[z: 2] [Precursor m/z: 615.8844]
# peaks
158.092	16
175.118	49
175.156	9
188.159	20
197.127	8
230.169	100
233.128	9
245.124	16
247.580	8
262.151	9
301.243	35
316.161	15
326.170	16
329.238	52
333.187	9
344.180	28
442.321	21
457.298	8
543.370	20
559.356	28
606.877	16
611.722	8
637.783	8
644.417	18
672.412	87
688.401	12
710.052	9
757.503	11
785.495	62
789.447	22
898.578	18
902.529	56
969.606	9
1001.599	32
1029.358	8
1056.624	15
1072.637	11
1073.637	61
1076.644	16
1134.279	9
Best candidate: [TMT6plex]-VLTEIIASR (confidence 99%)
Mods: a TMT 6/10/11-plex tag on the N-terminus
Calculated monoisotopic mass: 1229.7546 Da
Intensity explained: 74%
Backbone bonds with an ion: 8 of 8
Taxon: Mus musculus
Stretches of unproven order: none
Peak assignments: 158.092 is y1-NH3, 175.118 is y1, 230.169 is whole tag, 245.124 is y2-NH3, 262.151 is y2, 301.243 is a1, 316.161 is y3-NH3, 326.170 is internal LTE-H2O, 329.238 is b1, 333.187 is y3, 344.180 is internal LTE, 442.321 is b2, 543.370 is b3, 559.356 is y5, 606.877 is precursor-H2O 2+, 644.417 is a4, 672.412 is b4, 688.401 is y6, 757.503 is a5, 785.495 is b5, 789.447 is y7, 898.578 is b6, 902.529 is y8

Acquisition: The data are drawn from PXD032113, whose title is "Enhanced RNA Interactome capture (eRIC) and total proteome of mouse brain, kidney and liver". The sample was taken from Mus musculus. Experimental condition: strain: C57BL/6J; genotype: wild type. Digestion: trypsin. Instrument for these spectra: Orbitrap Fusion Lumos.